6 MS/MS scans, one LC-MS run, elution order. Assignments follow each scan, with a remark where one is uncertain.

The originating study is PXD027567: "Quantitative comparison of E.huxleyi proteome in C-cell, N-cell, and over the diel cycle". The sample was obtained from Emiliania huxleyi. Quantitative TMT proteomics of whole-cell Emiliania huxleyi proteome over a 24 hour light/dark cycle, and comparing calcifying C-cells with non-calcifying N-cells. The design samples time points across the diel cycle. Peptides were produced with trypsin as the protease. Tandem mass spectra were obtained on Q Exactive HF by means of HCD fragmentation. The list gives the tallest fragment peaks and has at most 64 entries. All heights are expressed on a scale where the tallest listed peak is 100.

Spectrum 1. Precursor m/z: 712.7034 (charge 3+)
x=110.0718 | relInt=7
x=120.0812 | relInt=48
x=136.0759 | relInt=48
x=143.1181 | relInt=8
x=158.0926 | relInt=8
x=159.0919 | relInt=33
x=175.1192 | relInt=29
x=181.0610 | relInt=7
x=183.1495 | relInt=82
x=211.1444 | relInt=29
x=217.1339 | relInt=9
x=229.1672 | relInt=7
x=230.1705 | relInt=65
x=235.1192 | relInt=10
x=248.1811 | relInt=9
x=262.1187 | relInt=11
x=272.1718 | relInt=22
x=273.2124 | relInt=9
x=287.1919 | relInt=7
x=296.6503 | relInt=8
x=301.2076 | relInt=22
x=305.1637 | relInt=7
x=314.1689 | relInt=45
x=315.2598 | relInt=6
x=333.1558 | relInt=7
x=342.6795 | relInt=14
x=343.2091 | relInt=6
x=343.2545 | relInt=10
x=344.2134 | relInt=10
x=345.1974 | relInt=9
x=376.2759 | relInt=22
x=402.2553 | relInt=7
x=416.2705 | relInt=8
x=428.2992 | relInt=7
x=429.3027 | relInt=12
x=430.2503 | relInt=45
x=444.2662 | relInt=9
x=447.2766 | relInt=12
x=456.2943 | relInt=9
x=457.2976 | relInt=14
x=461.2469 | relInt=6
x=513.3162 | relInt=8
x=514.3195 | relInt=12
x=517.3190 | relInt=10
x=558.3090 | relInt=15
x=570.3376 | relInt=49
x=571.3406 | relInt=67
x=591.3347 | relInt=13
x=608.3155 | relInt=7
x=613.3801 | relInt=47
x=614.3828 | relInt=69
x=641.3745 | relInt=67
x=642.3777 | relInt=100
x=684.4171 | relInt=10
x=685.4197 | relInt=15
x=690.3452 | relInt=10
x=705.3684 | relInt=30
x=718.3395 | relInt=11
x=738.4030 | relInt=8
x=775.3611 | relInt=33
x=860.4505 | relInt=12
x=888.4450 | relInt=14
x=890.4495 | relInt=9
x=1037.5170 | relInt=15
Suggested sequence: [TMT6plex]-AEQC[Carbamidomethyl]GIPIFNAPFANTR with an M+1 precursor (near certain, 99%)
Modified residues: a TMT 6/10/11-plex tag on the N-terminus and carbamidomethylation on C4
Share of listed intensity explained: 29%
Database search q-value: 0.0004
Explained peaks:
x=110.0718 | relInt=7 | id=?
x=120.0812 | relInt=48 | id=immonium F
x=136.0759 | relInt=48 | id=?
x=143.1181 | relInt=8 | id=?
x=158.0926 | relInt=8 | id=y1-NH3
x=159.0919 | relInt=33 | id=?
x=175.1192 | relInt=29 | id=y1
x=181.0610 | relInt=7 | id=?
x=183.1495 | relInt=82 | id=?
x=211.1444 | relInt=29 | id=?
x=217.1339 | relInt=9 | id=?
x=229.1672 | relInt=7 | id=?
x=230.1705 | relInt=65 | id=intact tag
x=235.1192 | relInt=10 | id=?
x=248.1811 | relInt=9 | id=?
x=262.1187 | relInt=11 | id=?
x=272.1718 | relInt=22 | id=?
x=273.2124 | relInt=9 | id=a1
x=287.1919 | relInt=7 | id=?
x=296.6503 | relInt=8 | id=?
x=301.2076 | relInt=22 | id=b1
x=305.1637 | relInt=7 | id=?
x=314.1689 | relInt=45 | id=?
x=315.2598 | relInt=6 | id=?
x=333.1558 | relInt=7 | id=internal FNA
x=342.6795 | relInt=14 | id=?
x=343.2091 | relInt=6 | id=?
x=343.2545 | relInt=10 | id=?
x=344.2134 | relInt=10 | id=?
x=345.1974 | relInt=9 | id=?
x=376.2759 | relInt=22 | id=?
x=402.2553 | relInt=7 | id=a2
x=416.2705 | relInt=8 | id=?
x=428.2992 | relInt=7 | id=?
x=429.3027 | relInt=12 | id=?
x=430.2503 | relInt=45 | id=b2
x=444.2662 | relInt=9 | id=?
x=447.2766 | relInt=12 | id=?
x=456.2943 | relInt=9 | id=?
x=457.2976 | relInt=14 | id=?
x=461.2469 | relInt=6 | id=y4
x=513.3162 | relInt=8 | id=?
x=514.3195 | relInt=12 | id=?
x=517.3190 | relInt=10 | id=?
x=558.3090 | relInt=15 | id=b3
x=570.3376 | relInt=49 | id=?
x=571.3406 | relInt=67 | id=?
x=591.3347 | relInt=13 | id=?
x=608.3155 | relInt=7 | id=y5
x=613.3801 | relInt=47 | id=?
x=614.3828 | relInt=69 | id=?
x=641.3745 | relInt=67 | id=?
x=642.3777 | relInt=100 | id=?
x=684.4171 | relInt=10 | id=?
x=685.4197 | relInt=15 | id=?
x=690.3452 | relInt=10 | id=a4
x=705.3684 | relInt=30 | id=y6
x=718.3395 | relInt=11 | id=b4
x=738.4030 | relInt=8 | id=?
x=775.3611 | relInt=33 | id=b5
x=860.4505 | relInt=12 | id=a6
x=888.4450 | relInt=14 | id=b6
x=890.4495 | relInt=9 | id=y8
x=1037.5170 | relInt=15 | id=y9

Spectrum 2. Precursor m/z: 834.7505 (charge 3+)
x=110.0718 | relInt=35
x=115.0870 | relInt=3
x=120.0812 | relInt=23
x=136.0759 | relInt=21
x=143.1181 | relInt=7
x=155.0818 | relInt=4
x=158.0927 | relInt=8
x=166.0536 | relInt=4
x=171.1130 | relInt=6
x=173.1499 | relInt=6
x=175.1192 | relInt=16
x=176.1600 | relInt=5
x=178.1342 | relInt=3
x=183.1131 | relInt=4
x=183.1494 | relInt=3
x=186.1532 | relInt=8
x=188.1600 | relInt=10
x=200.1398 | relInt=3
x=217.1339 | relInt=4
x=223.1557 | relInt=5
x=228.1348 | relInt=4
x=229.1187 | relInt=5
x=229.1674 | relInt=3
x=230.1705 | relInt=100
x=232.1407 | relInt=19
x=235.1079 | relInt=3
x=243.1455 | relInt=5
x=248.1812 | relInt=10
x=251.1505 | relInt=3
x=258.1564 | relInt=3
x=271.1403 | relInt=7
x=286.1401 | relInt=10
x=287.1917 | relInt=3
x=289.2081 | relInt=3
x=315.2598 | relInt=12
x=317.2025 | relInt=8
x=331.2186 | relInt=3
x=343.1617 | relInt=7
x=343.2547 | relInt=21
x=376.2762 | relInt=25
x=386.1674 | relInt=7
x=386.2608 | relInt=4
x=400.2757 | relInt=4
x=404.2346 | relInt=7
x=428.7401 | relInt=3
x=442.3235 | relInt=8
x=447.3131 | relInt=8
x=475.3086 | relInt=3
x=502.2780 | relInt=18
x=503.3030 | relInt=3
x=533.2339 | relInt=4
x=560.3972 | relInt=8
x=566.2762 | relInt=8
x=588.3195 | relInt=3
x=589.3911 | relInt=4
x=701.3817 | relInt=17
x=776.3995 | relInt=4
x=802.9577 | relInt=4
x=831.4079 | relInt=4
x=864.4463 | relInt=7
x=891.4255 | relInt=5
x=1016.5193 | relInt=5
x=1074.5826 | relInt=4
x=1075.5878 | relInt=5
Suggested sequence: [TMT6plex]-LGWDYPLHLGVTEAGEGEDGR with an M+2 precursor (likely, 75%)
Explained peaks:
x=110.0718 | relInt=35 | id=immonium H
x=115.0870 | relInt=3 | id=?
x=120.0812 | relInt=23 | id=?
x=136.0759 | relInt=21 | id=immonium Y
x=143.1181 | relInt=7 | id=?
x=155.0818 | relInt=4 | id=?
x=158.0927 | relInt=8 | id=y1-NH3
x=166.0536 | relInt=4 | id=?
x=171.1130 | relInt=6 | id=?
x=173.1499 | relInt=6 | id=?
x=175.1192 | relInt=16 | id=y1
x=176.1600 | relInt=5 | id=?
x=178.1342 | relInt=3 | id=?
x=183.1131 | relInt=4 | id=?
x=183.1494 | relInt=3 | id=?
x=186.1532 | relInt=8 | id=?
x=188.1600 | relInt=10 | id=?
x=200.1398 | relInt=3 | id=?
x=217.1339 | relInt=4 | id=?
x=223.1557 | relInt=5 | id=?
x=228.1348 | relInt=4 | id=?
x=229.1187 | relInt=5 | id=?
x=229.1674 | relInt=3 | id=?
x=230.1705 | relInt=100 | id=intact tag
x=232.1407 | relInt=19 | id=y2
x=235.1079 | relInt=3 | id=?
x=243.1455 | relInt=5 | id=?
x=248.1812 | relInt=10 | id=?
x=251.1505 | relInt=3 | id=?
x=258.1564 | relInt=3 | id=?
x=271.1403 | relInt=7 | id=?
x=286.1401 | relInt=10 | id=?
x=287.1917 | relInt=3 | id=?
x=289.2081 | relInt=3 | id=?
x=315.2598 | relInt=12 | id=a1
x=317.2025 | relInt=8 | id=?
x=331.2186 | relInt=3 | id=?
x=343.1617 | relInt=7 | id=?
x=343.2547 | relInt=21 | id=b1
x=376.2762 | relInt=25 | id=?
x=386.1674 | relInt=7 | id=?
x=386.2608 | relInt=4 | id=?
x=400.2757 | relInt=4 | id=b2
x=404.2346 | relInt=7 | id=?
x=428.7401 | relInt=3 | id=?
x=442.3235 | relInt=8 | id=?
x=447.3131 | relInt=8 | id=?
x=475.3086 | relInt=3 | id=?
x=502.2780 | relInt=18 | id=?
x=503.3030 | relInt=3 | id=?
x=533.2339 | relInt=4 | id=y5
x=560.3972 | relInt=8 | id=?
x=566.2762 | relInt=8 | id=?
x=588.3195 | relInt=3 | id=?
x=589.3911 | relInt=4 | id=?
x=701.3817 | relInt=17 | id=b4
x=776.3995 | relInt=4 | id=?
x=802.9577 | relInt=4 | id=?
x=831.4079 | relInt=4 | id=?
x=864.4463 | relInt=7 | id=b5
x=891.4255 | relInt=5 | id=y17-H2O^2+
x=1016.5193 | relInt=5 | id=?
x=1074.5826 | relInt=4 | id=b7
x=1075.5878 | relInt=5 | id=b7 isotope

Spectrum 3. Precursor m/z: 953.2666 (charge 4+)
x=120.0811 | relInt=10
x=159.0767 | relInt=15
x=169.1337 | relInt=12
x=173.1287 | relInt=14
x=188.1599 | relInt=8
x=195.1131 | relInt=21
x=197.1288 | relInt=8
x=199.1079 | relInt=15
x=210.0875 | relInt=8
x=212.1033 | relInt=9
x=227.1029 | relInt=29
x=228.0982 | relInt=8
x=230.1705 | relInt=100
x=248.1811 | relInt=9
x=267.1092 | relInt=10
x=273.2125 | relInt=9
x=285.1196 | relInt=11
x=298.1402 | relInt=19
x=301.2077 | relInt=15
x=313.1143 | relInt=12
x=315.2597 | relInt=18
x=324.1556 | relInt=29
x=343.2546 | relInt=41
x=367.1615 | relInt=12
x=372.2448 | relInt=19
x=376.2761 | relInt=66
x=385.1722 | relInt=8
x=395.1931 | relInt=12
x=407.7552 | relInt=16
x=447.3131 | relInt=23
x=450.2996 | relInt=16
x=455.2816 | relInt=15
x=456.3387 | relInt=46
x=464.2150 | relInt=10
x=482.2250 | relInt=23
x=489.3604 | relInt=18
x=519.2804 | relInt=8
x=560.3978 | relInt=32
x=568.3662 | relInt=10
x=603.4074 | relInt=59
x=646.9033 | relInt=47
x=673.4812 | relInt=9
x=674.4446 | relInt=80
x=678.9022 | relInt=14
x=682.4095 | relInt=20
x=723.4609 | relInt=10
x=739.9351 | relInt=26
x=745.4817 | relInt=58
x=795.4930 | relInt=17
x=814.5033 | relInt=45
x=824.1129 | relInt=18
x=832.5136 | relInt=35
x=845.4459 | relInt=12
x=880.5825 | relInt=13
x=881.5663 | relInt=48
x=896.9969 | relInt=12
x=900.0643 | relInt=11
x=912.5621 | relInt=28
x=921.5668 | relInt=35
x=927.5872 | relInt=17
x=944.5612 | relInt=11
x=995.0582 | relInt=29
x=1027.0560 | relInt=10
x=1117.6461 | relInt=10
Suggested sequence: [TMT6plex]-ILFAASLGDGTPPEASPVAQDADM[Oxidation]K[TMT6plex]EYLAK[TMT6plex] with an M+1 precursor (very likely, 90%)
Modified residues: a TMT 6/10/11-plex tag on the N-terminus, oxidation on M24, a TMT 6/10/11-plex tag on K25 and a TMT 6/10/11-plex tag on K30
Share of listed intensity explained: 66%
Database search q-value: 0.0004
Explained peaks:
x=120.0811 | relInt=10 | id=immonium F
x=159.0767 | relInt=15 | id=internal AS
x=169.1337 | relInt=12 | id=internal PV-CO
x=173.1287 | relInt=14 | id=?
x=188.1599 | relInt=8 | id=?
x=195.1131 | relInt=21 | id=internal PP
x=197.1288 | relInt=8 | id=internal PV
x=199.1079 | relInt=15 | id=internal TP
x=210.0875 | relInt=8 | id=?
x=212.1033 | relInt=9 | id=?
x=227.1029 | relInt=29 | id=internal PE
x=228.0982 | relInt=8 | id=?
x=230.1705 | relInt=100 | id=intact tag
x=248.1811 | relInt=9 | id=?
x=267.1092 | relInt=10 | id=?
x=273.2125 | relInt=9 | id=?
x=285.1196 | relInt=11 | id=?
x=298.1402 | relInt=19 | id=internal PEA
x=301.2077 | relInt=15 | id=?
x=313.1143 | relInt=12 | id=?
x=315.2597 | relInt=18 | id=a1
x=324.1556 | relInt=29 | id=internal PPE
x=343.2546 | relInt=41 | id=b1
x=367.1615 | relInt=12 | id=?
x=372.2448 | relInt=19 | id=?
x=376.2761 | relInt=66 | id=y1
x=385.1722 | relInt=8 | id=internal PEAS
x=395.1931 | relInt=12 | id=internal PPEA
x=407.7552 | relInt=16 | id=?
x=447.3131 | relInt=23 | id=y2
x=450.2996 | relInt=16 | id=?
x=455.2816 | relInt=15 | id=?
x=456.3387 | relInt=46 | id=b2
x=464.2150 | relInt=10 | id=?
x=482.2250 | relInt=23 | id=internal PPEAS
x=489.3604 | relInt=18 | id=?
x=519.2804 | relInt=8 | id=?
x=560.3978 | relInt=32 | id=y3
x=568.3662 | relInt=10 | id=?
x=603.4074 | relInt=59 | id=b3
x=646.9033 | relInt=47 | id=y7-CH4SO^2+
x=673.4812 | relInt=9 | id=?
x=674.4446 | relInt=80 | id=b4
x=678.9022 | relInt=14 | id=y7^2+
x=682.4095 | relInt=20 | id=?
x=723.4609 | relInt=10 | id=y4
x=739.9351 | relInt=26 | id=?
x=745.4817 | relInt=58 | id=b5
x=795.4930 | relInt=17 | id=?
x=814.5033 | relInt=45 | id=b6-H2O
x=824.1129 | relInt=18 | id=?
x=832.5136 | relInt=35 | id=b6
x=845.4459 | relInt=12 | id=y19^3+
x=880.5825 | relInt=13 | id=?
x=881.5663 | relInt=48 | id=?
x=896.9969 | relInt=12 | id=?
x=900.0643 | relInt=11 | id=?
x=912.5621 | relInt=28 | id=?
x=921.5668 | relInt=35 | id=?
x=927.5872 | relInt=17 | id=b7-H2O
x=944.5612 | relInt=11 | id=?
x=995.0582 | relInt=29 | id=y14-CH4SO^2+
x=1027.0560 | relInt=10 | id=y14^2+
x=1117.6461 | relInt=10 | id=b9

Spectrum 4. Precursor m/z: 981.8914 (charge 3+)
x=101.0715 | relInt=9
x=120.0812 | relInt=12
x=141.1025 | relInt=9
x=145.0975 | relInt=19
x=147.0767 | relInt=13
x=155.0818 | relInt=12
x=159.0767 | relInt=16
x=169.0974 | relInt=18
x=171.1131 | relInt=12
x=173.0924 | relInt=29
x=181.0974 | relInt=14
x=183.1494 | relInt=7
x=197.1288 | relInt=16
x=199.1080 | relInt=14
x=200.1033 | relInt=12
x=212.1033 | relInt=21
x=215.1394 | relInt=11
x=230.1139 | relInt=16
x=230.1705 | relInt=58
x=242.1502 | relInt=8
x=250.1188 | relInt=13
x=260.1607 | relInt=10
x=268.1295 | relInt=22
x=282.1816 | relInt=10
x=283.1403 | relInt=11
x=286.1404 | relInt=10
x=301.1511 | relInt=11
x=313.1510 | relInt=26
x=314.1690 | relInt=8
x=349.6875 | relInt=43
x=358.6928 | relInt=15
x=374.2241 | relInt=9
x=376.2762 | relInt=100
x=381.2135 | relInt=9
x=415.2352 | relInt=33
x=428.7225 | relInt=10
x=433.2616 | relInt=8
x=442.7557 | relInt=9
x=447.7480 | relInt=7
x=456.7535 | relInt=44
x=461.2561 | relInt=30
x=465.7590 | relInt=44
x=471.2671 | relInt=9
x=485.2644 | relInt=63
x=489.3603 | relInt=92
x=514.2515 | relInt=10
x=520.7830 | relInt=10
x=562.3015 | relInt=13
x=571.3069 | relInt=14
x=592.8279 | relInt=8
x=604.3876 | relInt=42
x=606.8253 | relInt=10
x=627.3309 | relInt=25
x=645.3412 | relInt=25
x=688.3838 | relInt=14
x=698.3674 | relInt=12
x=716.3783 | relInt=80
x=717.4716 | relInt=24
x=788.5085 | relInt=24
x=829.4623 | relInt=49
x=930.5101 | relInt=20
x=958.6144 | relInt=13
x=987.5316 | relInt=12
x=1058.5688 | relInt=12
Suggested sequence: [TMT6plex]-GSSPSALTGATAQLPTSLDGLAIDLK[TMT6plex] with an M+1 precursor (near certain, 99%)
Modified residues: a TMT 6/10/11-plex tag on the N-terminus and a TMT 6/10/11-plex tag on K26
Share of listed intensity explained: 66%
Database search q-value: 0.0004
Explained peaks:
x=101.0715 | relInt=9 | id=immonium Q
x=120.0812 | relInt=12 | id=?
x=141.1025 | relInt=9 | id=?
x=145.0975 | relInt=19 | id=internal AT-CO
x=147.0767 | relInt=13 | id=?
x=155.0818 | relInt=12 | id=internal AT-H2O
x=159.0767 | relInt=16 | id=internal SA
x=169.0974 | relInt=18 | id=?
x=171.1131 | relInt=12 | id=internal GL
x=173.0924 | relInt=29 | id=internal AT
x=181.0974 | relInt=14 | id=internal PT-H2O
x=183.1494 | relInt=7 | id=?
x=197.1288 | relInt=16 | id=internal LT-H2O
x=199.1080 | relInt=14 | id=internal PT
x=200.1033 | relInt=12 | id=internal AQ
x=212.1033 | relInt=21 | id=internal TGA-H2O
x=215.1394 | relInt=11 | id=internal LT
x=230.1139 | relInt=16 | id=internal TGA
x=230.1705 | relInt=58 | id=intact tag
x=242.1502 | relInt=8 | id=internal QL
x=250.1188 | relInt=13 | id=?
x=260.1607 | relInt=10 | id=?
x=268.1295 | relInt=22 | id=internal PTS-H2O
x=282.1816 | relInt=10 | id=?
x=283.1403 | relInt=11 | id=internal TAQ-H2O
x=286.1404 | relInt=10 | id=internal PTS
x=301.1511 | relInt=11 | id=internal TAQ
x=313.1510 | relInt=26 | id=?
x=314.1690 | relInt=8 | id=?
x=349.6875 | relInt=43 | id=?
x=358.6928 | relInt=15 | id=?
x=374.2241 | relInt=9 | id=b2
x=376.2762 | relInt=100 | id=y1
x=381.2135 | relInt=9 | id=?
x=415.2352 | relInt=33 | id=?
x=428.7225 | relInt=10 | id=?
x=433.2616 | relInt=8 | id=a3
x=442.7557 | relInt=9 | id=?
x=447.7480 | relInt=7 | id=?
x=456.7535 | relInt=44 | id=?
x=461.2561 | relInt=30 | id=b3
x=465.7590 | relInt=44 | id=?
x=471.2671 | relInt=9 | id=?
x=485.2644 | relInt=63 | id=?
x=489.3603 | relInt=92 | id=y2
x=514.2515 | relInt=10 | id=internal PTSLD
x=520.7830 | relInt=10 | id=?
x=562.3015 | relInt=13 | id=?
x=571.3069 | relInt=14 | id=?
x=592.8279 | relInt=8 | id=?
x=604.3876 | relInt=42 | id=y3
x=606.8253 | relInt=10 | id=?
x=627.3309 | relInt=25 | id=b5-H2O
x=645.3412 | relInt=25 | id=b5
x=688.3838 | relInt=14 | id=a6
x=698.3674 | relInt=12 | id=b6-H2O
x=716.3783 | relInt=80 | id=b6
x=717.4716 | relInt=24 | id=y4
x=788.5085 | relInt=24 | id=y5
x=829.4623 | relInt=49 | id=b7
x=930.5101 | relInt=20 | id=b8
x=958.6144 | relInt=13 | id=y7
x=987.5316 | relInt=12 | id=b9
x=1058.5688 | relInt=12 | id=b10

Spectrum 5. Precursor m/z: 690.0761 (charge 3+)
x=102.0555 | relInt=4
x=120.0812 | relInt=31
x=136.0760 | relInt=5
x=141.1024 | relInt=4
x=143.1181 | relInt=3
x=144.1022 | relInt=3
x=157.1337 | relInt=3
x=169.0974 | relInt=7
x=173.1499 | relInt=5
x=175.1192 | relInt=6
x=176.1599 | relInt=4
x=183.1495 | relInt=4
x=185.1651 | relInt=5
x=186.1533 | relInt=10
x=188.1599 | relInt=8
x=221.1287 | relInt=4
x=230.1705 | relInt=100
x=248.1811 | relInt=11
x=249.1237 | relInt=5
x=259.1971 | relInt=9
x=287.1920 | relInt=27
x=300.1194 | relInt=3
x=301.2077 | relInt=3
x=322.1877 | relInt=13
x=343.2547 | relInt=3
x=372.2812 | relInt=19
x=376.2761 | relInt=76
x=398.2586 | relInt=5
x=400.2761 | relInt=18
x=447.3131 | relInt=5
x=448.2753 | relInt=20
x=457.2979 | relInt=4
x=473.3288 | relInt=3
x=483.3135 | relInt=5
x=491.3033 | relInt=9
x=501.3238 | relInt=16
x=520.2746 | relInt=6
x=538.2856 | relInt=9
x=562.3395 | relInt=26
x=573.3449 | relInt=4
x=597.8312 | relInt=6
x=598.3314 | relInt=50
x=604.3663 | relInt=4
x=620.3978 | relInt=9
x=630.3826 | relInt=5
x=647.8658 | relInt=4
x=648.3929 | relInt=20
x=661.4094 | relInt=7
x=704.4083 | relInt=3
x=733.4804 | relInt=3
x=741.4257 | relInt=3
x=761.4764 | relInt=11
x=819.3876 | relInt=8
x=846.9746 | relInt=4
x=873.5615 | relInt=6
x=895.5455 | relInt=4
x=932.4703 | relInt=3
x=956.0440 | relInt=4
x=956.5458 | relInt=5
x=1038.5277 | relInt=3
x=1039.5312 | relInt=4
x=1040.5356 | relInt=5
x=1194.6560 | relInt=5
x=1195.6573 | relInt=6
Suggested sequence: RLAALGAEQWVVVIDAK[TMT6plex] (toss-up, 45%)
Explained peaks:
x=102.0555 | relInt=4 | id=immonium E
x=120.0812 | relInt=31 | id=?
x=136.0760 | relInt=5 | id=?
x=141.1024 | relInt=4 | id=?
x=143.1181 | relInt=3 | id=?
x=144.1022 | relInt=3 | id=?
x=157.1337 | relInt=3 | id=?
x=169.0974 | relInt=7 | id=?
x=173.1499 | relInt=5 | id=?
x=175.1192 | relInt=6 | id=?
x=176.1599 | relInt=4 | id=?
x=183.1495 | relInt=4 | id=?
x=185.1651 | relInt=5 | id=?
x=186.1533 | relInt=10 | id=?
x=188.1599 | relInt=8 | id=?
x=221.1287 | relInt=4 | id=?
x=230.1705 | relInt=100 | id=intact tag
x=248.1811 | relInt=11 | id=?
x=249.1237 | relInt=5 | id=?
x=259.1971 | relInt=9 | id=?
x=287.1920 | relInt=27 | id=?
x=300.1194 | relInt=3 | id=?
x=301.2077 | relInt=3 | id=?
x=322.1877 | relInt=13 | id=?
x=343.2547 | relInt=3 | id=?
x=372.2812 | relInt=19 | id=?
x=376.2761 | relInt=76 | id=y1
x=398.2586 | relInt=5 | id=?
x=400.2761 | relInt=18 | id=?
x=447.3131 | relInt=5 | id=y2
x=448.2753 | relInt=20 | id=?
x=457.2979 | relInt=4 | id=?
x=473.3288 | relInt=3 | id=?
x=483.3135 | relInt=5 | id=?
x=491.3033 | relInt=9 | id=?
x=501.3238 | relInt=16 | id=?
x=520.2746 | relInt=6 | id=?
x=538.2856 | relInt=9 | id=?
x=562.3395 | relInt=26 | id=y3
x=573.3449 | relInt=4 | id=?
x=597.8312 | relInt=6 | id=?
x=598.3314 | relInt=50 | id=b11^2+
x=604.3663 | relInt=4 | id=?
x=620.3978 | relInt=9 | id=?
x=630.3826 | relInt=5 | id=?
x=647.8658 | relInt=4 | id=b12^2+
x=648.3929 | relInt=20 | id=?
x=661.4094 | relInt=7 | id=?
x=704.4083 | relInt=3 | id=?
x=733.4804 | relInt=3 | id=?
x=741.4257 | relInt=3 | id=?
x=761.4764 | relInt=11 | id=?
x=819.3876 | relInt=8 | id=?
x=846.9746 | relInt=4 | id=b16^2+
x=873.5615 | relInt=6 | id=y6
x=895.5455 | relInt=4 | id=?
x=932.4703 | relInt=3 | id=?
x=956.0440 | relInt=4 | id=?
x=956.5458 | relInt=5 | id=?
x=1038.5277 | relInt=3 | id=?
x=1039.5312 | relInt=4 | id=?
x=1040.5356 | relInt=5 | id=?
x=1194.6560 | relInt=5 | id=?
x=1195.6573 | relInt=6 | id=b11

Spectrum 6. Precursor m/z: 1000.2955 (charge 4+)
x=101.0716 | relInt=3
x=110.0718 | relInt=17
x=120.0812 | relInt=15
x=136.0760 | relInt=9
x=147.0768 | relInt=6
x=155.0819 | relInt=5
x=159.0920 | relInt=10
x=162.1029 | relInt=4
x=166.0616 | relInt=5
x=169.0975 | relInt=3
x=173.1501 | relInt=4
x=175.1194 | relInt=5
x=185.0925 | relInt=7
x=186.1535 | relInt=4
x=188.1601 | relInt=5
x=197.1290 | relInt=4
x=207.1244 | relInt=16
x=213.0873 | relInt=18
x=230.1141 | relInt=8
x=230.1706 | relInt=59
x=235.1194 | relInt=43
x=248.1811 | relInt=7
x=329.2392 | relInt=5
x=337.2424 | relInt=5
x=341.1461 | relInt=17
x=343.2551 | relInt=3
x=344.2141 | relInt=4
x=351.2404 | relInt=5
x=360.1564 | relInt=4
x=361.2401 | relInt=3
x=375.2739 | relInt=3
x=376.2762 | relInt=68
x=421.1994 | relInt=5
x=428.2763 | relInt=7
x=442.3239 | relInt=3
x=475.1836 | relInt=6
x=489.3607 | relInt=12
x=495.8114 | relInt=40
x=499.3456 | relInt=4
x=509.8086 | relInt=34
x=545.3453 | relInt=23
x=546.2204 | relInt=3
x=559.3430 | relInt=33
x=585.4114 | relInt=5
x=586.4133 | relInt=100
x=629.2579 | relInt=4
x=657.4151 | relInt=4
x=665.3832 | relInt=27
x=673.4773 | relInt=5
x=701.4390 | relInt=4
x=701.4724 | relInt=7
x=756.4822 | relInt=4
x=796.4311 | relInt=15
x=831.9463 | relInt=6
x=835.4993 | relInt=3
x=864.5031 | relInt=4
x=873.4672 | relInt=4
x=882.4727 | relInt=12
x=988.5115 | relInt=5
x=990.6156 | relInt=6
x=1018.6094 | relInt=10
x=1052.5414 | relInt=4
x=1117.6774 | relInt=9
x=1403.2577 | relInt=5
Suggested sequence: [TMT6plex]-GGK[TMT6plex]PGYVPDFDATPDQLPHWVGLNLYDPLK[TMT6plex] with an M+1 precursor (near certain, 98%)
Modified residues: a TMT 6/10/11-plex tag on the N-terminus, a TMT 6/10/11-plex tag on K3 and a TMT 6/10/11-plex tag on K30
Share of listed intensity explained: 79%
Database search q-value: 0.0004
Explained peaks:
x=101.0716 | relInt=3 | id=immonium Q
x=110.0718 | relInt=17 | id=immonium H
x=120.0812 | relInt=15 | id=immonium F
x=136.0760 | relInt=9 | id=immonium Y
x=147.0768 | relInt=6 | id=?
x=155.0819 | relInt=5 | id=internal PG
x=159.0920 | relInt=10 | id=immonium W
x=162.1029 | relInt=4 | id=?
x=166.0616 | relInt=5 | id=?
x=169.0975 | relInt=3 | id=?
x=173.1501 | relInt=4 | id=?
x=175.1194 | relInt=5 | id=?
x=185.0925 | relInt=7 | id=internal PD-CO
x=186.1535 | relInt=4 | id=?
x=188.1601 | relInt=5 | id=?
x=197.1290 | relInt=4 | id=internal VP
x=207.1244 | relInt=16 | id=internal PH-CO
x=213.0873 | relInt=18 | id=internal PD
x=230.1141 | relInt=8 | id=?
x=230.1706 | relInt=59 | id=intact tag
x=235.1194 | relInt=43 | id=internal PH
x=248.1811 | relInt=7 | id=?
x=329.2392 | relInt=5 | id=?
x=337.2424 | relInt=5 | id=?
x=341.1461 | relInt=17 | id=internal PDQ
x=343.2551 | relInt=3 | id=?
x=344.2141 | relInt=4 | id=b2
x=351.2404 | relInt=5 | id=b3^2+
x=360.1564 | relInt=4 | id=internal PDF
x=361.2401 | relInt=3 | id=?
x=375.2739 | relInt=3 | id=?
x=376.2762 | relInt=68 | id=y1
x=421.1994 | relInt=5 | id=internal PHW
x=428.2763 | relInt=7 | id=b5^2+
x=442.3239 | relInt=3 | id=?
x=475.1836 | relInt=6 | id=internal PDFD
x=489.3607 | relInt=12 | id=y2
x=495.8114 | relInt=40 | id=?
x=499.3456 | relInt=4 | id=?
x=509.8086 | relInt=34 | id=b6^2+
x=545.3453 | relInt=23 | id=?
x=546.2204 | relInt=3 | id=internal PDFDA
x=559.3430 | relInt=33 | id=b7^2+
x=585.4114 | relInt=5 | id=?
x=586.4133 | relInt=100 | id=y3
x=629.2579 | relInt=4 | id=?
x=657.4151 | relInt=4 | id=?
x=665.3832 | relInt=27 | id=b9^2+
x=673.4773 | relInt=5 | id=a3
x=701.4390 | relInt=4 | id=y4
x=701.4724 | relInt=7 | id=b3
x=756.4822 | relInt=4 | id=?
x=796.4311 | relInt=15 | id=b11^2+
x=831.9463 | relInt=6 | id=b12^2+
x=835.4993 | relInt=3 | id=?
x=864.5031 | relInt=4 | id=y5
x=873.4672 | relInt=4 | id=b13-H2O^2+
x=882.4727 | relInt=12 | id=b13^2+
x=988.5115 | relInt=5 | id=b15^2+
x=990.6156 | relInt=6 | id=a6
x=1018.6094 | relInt=10 | id=b6
x=1052.5414 | relInt=4 | id=b16^2+
x=1117.6774 | relInt=9 | id=b7
x=1403.2577 | relInt=5 | id=?